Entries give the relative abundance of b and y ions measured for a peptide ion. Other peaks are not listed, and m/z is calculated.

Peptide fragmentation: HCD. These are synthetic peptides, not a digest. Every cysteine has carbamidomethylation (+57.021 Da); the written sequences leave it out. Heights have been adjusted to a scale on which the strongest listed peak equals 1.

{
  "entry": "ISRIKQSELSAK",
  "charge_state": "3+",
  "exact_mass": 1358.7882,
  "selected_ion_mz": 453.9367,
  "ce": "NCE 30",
  "mz_values": [147.113, 201.123, 218.150, 305.182, 357.224, 363.735, 407.251, 418.266, 470.309, 471.772, 547.309, 571.830, 598.404, 607.349, 623.859, 634.341],
  "intensity_values": [0.23, 0.09, 0.08, 0.17, 0.13, 0.27, 0.07, 0.17, 0.06, 0.10, 0.10, 0.12, 0.32, 0.08, 1.00, 0.36],
  "assignment": ["y1", "b2", "y2", "y3", "b3", "b6^2+", "b7^2+", "y4", "b4", "b8^2+", "y5", "b10^2+", "b5", "b11^2+", "y11^2+", "y6"]
}

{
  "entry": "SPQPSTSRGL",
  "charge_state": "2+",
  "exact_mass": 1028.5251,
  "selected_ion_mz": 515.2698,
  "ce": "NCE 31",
  "mz_values": [185.092, 313.151, 359.198, 423.227, 432.257, 620.336, 717.389, 845.448],
  "intensity_values": [0.09, 0.05, 0.03, 0.08, 0.06, 0.10, 1.00, 0.16],
  "assignment": ["b2", "b3", "y7^2+", "y8^2+", "y4", "y6", "y7", "y8"]
}

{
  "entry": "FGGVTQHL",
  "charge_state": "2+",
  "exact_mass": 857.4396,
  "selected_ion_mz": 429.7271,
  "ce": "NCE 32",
  "mz_values": [132.102, 205.097, 262.119, 269.161, 299.171, 361.187, 397.219, 498.267, 597.336, 654.357, 711.378],
  "intensity_values": [0.11, 0.37, 0.27, 1.00, 0.02, 0.01, 0.08, 0.33, 0.06, 0.25, 0.63],
  "assignment": ["y1", "b2", "b3", "y2", "y5^2+", "b4", "y3", "y4", "y5", "y6", "y7"]
}

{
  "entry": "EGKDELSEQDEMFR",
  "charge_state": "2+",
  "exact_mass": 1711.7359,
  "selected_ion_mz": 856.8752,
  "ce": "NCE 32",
  "mz_values": [175.119, 315.166, 322.187, 430.193, 453.228, 559.236, 582.270, 672.320, 697.297, 763.843, 792.354, 825.356, 954.399, 1041.431, 1154.515, 1283.557, 1398.584],
  "intensity_values": [0.19, 0.04, 0.03, 0.11, 0.15, 0.06, 0.30, 0.12, 0.13, 0.14, 0.03, 0.25, 0.24, 1.00, 0.44, 0.20, 0.28],
  "assignment": ["y1", "b3", "y2", "b4", "y3", "b5", "y4", "b6", "y5", "y12^2+", "y13^2+", "y6", "y7", "y8", "y9", "y10", "y11"]
}

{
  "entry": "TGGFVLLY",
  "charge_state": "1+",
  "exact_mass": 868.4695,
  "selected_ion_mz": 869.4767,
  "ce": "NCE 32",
  "mz_values": [159.076, 216.098, 295.165, 363.166, 462.235, 575.319, 688.403],
  "intensity_values": [0.06, 0.33, 0.17, 0.92, 1.00, 0.49, 0.09],
  "assignment": ["b2", "b3", "y2", "b4", "b5", "b6", "b7"]
}

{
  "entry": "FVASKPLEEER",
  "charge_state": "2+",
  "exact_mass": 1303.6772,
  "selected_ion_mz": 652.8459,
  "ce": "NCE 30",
  "mz_values": [175.119, 247.144, 304.162, 318.181, 386.695, 405.213, 433.204, 450.743, 494.259, 529.777, 533.308, 562.247, 579.312, 675.331, 772.384, 900.479, 987.511, 1001.530, 1058.548],
  "intensity_values": [0.07, 0.31, 0.12, 0.11, 0.03, 0.06, 0.04, 0.05, 0.04, 0.22, 0.03, 0.02, 0.10, 0.03, 1.00, 0.09, 0.17, 0.01, 0.35],
  "assignment": ["y1", "b2", "y2", "b3", "y6^2+", "b4", "y3", "y7^2+", "y8^2+", "y9^2+", "b5", "y4", "y10^2+", "y5", "y6", "y7", "y8", "b9", "y9"]
}

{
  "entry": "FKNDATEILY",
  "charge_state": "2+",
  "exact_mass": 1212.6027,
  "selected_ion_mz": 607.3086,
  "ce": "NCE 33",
  "mz_values": [182.081, 276.171, 295.165, 339.166, 390.214, 403.688, 505.241, 576.278, 677.325, 806.368, 919.452, 1032.536],
  "intensity_values": [1.00, 0.05, 0.52, 0.05, 0.05, 0.10, 0.11, 0.09, 0.12, 0.74, 0.76, 0.12],
  "assignment": ["y1", "b2", "y2", "b6^2+", "b3", "b7^2+", "b4", "b5", "b6", "b7", "b8", "b9"]
}